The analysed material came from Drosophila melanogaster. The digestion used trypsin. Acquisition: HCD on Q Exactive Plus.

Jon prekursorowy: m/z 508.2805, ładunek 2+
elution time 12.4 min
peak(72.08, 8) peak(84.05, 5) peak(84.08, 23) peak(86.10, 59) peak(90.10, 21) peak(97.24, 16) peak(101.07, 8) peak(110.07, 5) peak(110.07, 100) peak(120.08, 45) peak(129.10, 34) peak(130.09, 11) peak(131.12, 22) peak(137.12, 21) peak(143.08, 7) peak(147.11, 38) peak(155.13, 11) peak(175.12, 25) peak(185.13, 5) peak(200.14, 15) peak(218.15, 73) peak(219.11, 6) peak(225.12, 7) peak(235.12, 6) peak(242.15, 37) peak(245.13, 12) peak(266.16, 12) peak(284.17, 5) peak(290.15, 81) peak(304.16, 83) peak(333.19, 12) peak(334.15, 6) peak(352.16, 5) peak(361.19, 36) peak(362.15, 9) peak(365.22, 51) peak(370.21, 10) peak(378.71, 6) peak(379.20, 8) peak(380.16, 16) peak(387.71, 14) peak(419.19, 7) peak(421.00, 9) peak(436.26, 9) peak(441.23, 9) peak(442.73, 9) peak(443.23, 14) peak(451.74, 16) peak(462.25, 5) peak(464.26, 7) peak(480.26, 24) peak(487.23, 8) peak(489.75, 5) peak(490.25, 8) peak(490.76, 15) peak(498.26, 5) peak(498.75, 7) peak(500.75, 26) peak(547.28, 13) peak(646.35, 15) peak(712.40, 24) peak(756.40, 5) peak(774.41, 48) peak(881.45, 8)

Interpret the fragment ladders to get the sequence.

For precursor m/z 508.2805 and charge 2+: neutral mass 1014.546 Da.

Reading the y ions from the C-terminus, with water plus a proton (19.018) as the start:
y1 175.12: +156.10 = R
y2 304.16: +129.04 = E
y3 419.19: +115.03 = D
y4 547.28: +128.09 = K
y5 646.35: +99.07 = V
y6 774.41: +128.06 = Q
What remains between the final y ion and the whole peptide (MH+)? 241.14 = maybe L/I + Q; order not shown

Starting from a proton (1.007), the b series reads from the N-terminus:
b2 242.15: +241.14 = maybe L/I + Q; order not shown
b3 370.21: +128.06 = Q
b? 712.40: +342.19 = maybe R + W; order not shown
Step from the final b ion to the whole peptide (MH+ - H2O): 285.14 = maybe E + R, or V + W; order not shown

Reading, N- to C-terminus: (241.14 Da)QVKDER (unresolved stretches are given as masses).

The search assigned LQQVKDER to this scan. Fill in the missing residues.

Gap 241.14 -> LQ (241.143)
Whole peptide: calculated 1014.546 Da, measured 1014.546.

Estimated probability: 0.99
Annotation:
- 175.12: y_1
- 304.16: y_2
- 419.19: y_3
- 547.28: y_4
- 646.35: y_5
- 774.41: y_6
- 387.71: y_6++
- 451.74: y_7++
- 242.15: b_2
- 370.21: b_3
- 712.40: b_6
- 756.40: y_6-H2O
- 378.71: y_6-H2O++
- 379.20: y_6-NH3++
- 442.73: y_7-H2O++
- 443.23: y_7-NH3++
- 225.12: b_2-NH3
- 72.08: Imm-V
- 84.05: Imm-E-H2O
- 84.08: Imm-K-NH3
- 86.10: Imm-L/I
- 101.07: Imm-Q